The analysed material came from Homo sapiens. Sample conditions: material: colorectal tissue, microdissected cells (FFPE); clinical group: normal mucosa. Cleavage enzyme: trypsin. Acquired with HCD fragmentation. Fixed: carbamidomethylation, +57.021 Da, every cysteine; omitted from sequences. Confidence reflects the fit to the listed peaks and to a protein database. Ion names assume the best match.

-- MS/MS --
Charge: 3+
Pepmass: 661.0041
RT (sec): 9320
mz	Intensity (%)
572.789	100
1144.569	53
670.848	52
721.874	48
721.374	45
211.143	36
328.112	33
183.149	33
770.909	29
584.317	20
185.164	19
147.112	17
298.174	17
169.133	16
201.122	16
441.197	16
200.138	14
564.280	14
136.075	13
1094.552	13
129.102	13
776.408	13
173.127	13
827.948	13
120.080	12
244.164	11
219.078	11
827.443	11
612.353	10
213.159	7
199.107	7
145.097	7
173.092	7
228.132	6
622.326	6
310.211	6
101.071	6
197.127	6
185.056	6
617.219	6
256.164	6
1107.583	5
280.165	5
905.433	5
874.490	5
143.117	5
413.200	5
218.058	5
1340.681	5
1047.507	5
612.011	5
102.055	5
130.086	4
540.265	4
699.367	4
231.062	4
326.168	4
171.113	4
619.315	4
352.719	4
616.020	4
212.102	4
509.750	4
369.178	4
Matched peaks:
  147.112 y1
  776.408 y6
  905.433 y7
  1047.507 y9
  1144.569 y10
  572.789 y10^2+
  622.326 y11^2+
  1340.681 y12
  670.848 y12^2+
  721.374 y13^2+
  770.909 y14^2+
  827.443 y15^2+
  584.317 y16^3+
  231.062 b2
  328.112 b3
  441.197 b4
  540.265 b5
  129.102 y1-18
  130.086 y1-17
  564.280 y10-17^2+
  413.200 a4
  169.133 internal PV-28
  171.113 internal TP-28
  173.127 internal VT-28
  183.149 internal PL-28
  185.164 internal LV-28
  197.127 internal PV
  199.107 internal TP
  201.122 internal VT
  211.143 internal PL
  212.102 internal NP
  213.159 internal LV
  280.165 internal VTP-18
  298.174 internal VTP
  310.211 internal PLV
  326.168 internal DPL
  369.178 internal PAAE
  102.055 E immonium
  120.080 F immonium
  721.874 y13^2+ M+1
  827.948 y15^2+ M+1
Matches:
- DDPLVTPVPAAENPFRDK [0.99]
Mods: none
Molecular formula: C88H137N23O29
Mass error: -2.4 ppm
Bonds covered: 11 of 17
Protein match: Guanine nucleotide-binding protein G(I)/G(S)/G(O) subunit gamma-8 (GNG8, Q9UK08)
Neutral mass: 1979.990 Da
Order taken from the database: N13-D17